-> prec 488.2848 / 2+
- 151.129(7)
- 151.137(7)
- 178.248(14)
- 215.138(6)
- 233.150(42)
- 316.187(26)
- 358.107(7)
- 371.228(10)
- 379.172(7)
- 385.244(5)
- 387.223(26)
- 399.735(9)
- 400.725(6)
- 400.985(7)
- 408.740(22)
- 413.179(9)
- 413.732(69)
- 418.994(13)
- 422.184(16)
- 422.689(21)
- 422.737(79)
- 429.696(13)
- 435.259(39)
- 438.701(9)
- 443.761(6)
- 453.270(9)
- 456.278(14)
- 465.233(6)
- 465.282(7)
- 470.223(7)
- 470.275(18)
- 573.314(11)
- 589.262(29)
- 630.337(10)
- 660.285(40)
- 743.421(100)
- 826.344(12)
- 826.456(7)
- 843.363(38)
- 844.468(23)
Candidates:
  APRTFGLTL (near certain)
Theoretical neutral mass: 974.5549 Da | Precursor mass error: +0.1 ppm | Explained intensity: 45% | Protein match: Peroxisomal bifunctional enzyme (EHHADH, Q08426) | Position in protein: 68-76 | Species: Homo sapiens | Measured neutral mass: 974.555 Da
Interpreted peaks:
ion	m/z
y(2)-H2O+	215.138
y(2)+	233.150
y(4)-H2O+	385.244
b(8)-H2O++	413.732
b(8)++	422.737
y(8)-H2O++	443.761
b(5)+	573.314
b(6)+	630.337
b(7)+	743.421
b(8)-H2O+	826.456
b(8)+	844.468

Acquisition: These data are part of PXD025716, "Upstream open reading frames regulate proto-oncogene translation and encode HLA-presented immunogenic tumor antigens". Source organism: Homo sapiens. Sample conditions: material: CD34-enriched hematopoietic progenitor cells from mobilized blood; clinical group: benign (no hematological malignancy); extract: HLA class I peptides (W6/32 immunoaffinity); method: nano-LC-MS/MS, Orbitrap Fusion Lumos, CID, positive. Which protease was used? None; the peptides were measured undigested. Peptides were fragmented with CID.